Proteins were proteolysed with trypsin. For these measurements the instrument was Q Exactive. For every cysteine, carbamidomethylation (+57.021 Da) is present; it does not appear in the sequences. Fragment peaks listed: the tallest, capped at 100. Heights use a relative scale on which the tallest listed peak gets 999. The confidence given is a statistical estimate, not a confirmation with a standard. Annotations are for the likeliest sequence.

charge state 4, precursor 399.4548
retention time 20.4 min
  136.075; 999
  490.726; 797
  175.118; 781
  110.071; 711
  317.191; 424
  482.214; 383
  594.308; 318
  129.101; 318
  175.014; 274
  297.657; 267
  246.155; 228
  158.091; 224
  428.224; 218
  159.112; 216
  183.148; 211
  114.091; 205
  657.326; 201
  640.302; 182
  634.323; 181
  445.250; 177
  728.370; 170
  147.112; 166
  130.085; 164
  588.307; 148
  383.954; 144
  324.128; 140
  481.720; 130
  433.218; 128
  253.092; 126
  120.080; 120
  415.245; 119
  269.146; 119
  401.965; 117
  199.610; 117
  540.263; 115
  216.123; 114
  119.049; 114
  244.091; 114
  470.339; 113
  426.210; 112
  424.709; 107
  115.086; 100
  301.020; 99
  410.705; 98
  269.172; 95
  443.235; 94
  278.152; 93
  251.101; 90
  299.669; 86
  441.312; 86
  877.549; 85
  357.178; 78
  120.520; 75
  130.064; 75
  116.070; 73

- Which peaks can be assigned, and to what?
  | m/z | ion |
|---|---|
| 110.071 | imm(H) |
| 158.091 | y_1-NH3 |
| 175.118 | y_1 |
| 246.155 | y_2 |
| 253.092 | HD internal |
| 299.669 | y_6-NH3++ |
| 317.191 | y_3 |
| 324.128 | DAH internal |
| 357.178 | y_7-NH3++ |
| 424.709 | b_8-NH3++ |
| 426.210 | b_4-NH3 |
| 428.224 | y_4-NH3 |
| 433.218 | b_8++ |
| 443.235 | b_4 |
| 445.250 | y_4 |
| 481.720 | b_9-H2O++ |
| 482.214 | b_9-NH3++ |
| 490.726 | b_9++ |
| 540.263 | b_10++ |
| 640.302 | b_6-NH3 |
| 657.326 | b_6 |
| 728.370 | b_7 |

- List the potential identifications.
  - QRGTVDAHDVAQAAR	firm